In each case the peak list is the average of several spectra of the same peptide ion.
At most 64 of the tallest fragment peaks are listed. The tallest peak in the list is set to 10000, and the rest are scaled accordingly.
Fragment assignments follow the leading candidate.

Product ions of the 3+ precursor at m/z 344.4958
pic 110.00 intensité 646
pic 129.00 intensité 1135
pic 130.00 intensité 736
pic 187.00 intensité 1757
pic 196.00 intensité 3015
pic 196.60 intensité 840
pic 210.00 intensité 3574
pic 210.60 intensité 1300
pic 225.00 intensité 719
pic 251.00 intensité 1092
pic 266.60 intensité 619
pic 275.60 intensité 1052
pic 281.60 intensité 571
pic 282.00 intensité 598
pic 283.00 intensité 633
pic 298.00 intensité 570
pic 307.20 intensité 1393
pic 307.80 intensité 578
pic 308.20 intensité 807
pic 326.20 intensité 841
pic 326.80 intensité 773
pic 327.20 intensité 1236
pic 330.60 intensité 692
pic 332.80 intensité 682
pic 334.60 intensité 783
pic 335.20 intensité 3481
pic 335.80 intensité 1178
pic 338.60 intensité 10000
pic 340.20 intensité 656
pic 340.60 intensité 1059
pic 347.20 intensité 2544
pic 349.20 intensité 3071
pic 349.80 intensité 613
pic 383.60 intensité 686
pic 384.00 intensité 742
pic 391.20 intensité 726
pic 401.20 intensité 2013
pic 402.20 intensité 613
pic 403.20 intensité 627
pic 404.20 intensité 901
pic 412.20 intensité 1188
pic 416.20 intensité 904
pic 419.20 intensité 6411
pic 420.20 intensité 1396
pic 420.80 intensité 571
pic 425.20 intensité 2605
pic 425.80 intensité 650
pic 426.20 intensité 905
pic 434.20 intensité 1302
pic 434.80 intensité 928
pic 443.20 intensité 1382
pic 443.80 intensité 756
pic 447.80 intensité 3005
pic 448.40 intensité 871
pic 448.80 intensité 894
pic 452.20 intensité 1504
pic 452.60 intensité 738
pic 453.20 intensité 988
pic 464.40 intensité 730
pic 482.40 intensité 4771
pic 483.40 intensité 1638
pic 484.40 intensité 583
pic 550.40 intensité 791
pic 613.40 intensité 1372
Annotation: {"210.00": "b4++", "225.00": "b2+", "251.00": "y6+++", "275.60": "b5++", "307.20": "y5++", "335.20": "y3+", "338.60": "prec-H2O+++", "349.20": "b6++", "404.20": "y7++", "419.20": "b4+", "420.20": "b4+ iso1", "443.20": "b8++", "447.80": "y8++", "482.40": "y4+", "483.40": "y4+ iso1", "550.40": "b5+", "613.40": "y5+"}
Suggested sequence: HSGHMFSTK
Confidence: almost certain
Modifications: none | Molecular formula: C44H66N14O13S | Matched intensity: 50% | Bond coverage: 7 of 8 | Order not shown by the fragments: S7-T8

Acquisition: Species of origin: Danio rerio. Fragmentation method: CID. The fragment scans are low resolution (about ±0.5 m/z).